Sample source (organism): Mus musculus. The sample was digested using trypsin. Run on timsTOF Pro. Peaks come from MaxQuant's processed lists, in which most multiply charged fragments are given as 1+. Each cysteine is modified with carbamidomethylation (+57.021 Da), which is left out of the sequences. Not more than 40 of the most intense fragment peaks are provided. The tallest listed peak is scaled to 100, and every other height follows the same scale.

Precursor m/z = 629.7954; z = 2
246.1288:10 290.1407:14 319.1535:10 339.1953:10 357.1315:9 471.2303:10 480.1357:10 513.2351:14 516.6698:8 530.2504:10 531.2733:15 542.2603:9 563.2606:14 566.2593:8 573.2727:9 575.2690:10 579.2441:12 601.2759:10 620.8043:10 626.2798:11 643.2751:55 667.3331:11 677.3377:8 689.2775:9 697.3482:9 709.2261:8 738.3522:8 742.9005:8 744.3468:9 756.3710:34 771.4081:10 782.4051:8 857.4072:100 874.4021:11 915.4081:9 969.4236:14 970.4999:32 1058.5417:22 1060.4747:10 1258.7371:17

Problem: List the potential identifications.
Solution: {"GACLTLTDHDR": "99%"}

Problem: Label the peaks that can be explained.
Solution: 290.14 y2+, 643.28 y5+, 756.37 y6+, 857.41 y7+, 970.50 y8+, 601.28 y10++, 969.42 b9+, 738.35 y6-H2O+

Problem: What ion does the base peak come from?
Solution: The identity of the m/z 857.4072 peak is y7+: the last 7 residues (TLTDHDR), charge 1+.

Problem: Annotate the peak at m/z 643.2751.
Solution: The signal at m/z 643.2751 is annotated y5+: the last 5 residues (TDHDR), charge 1+.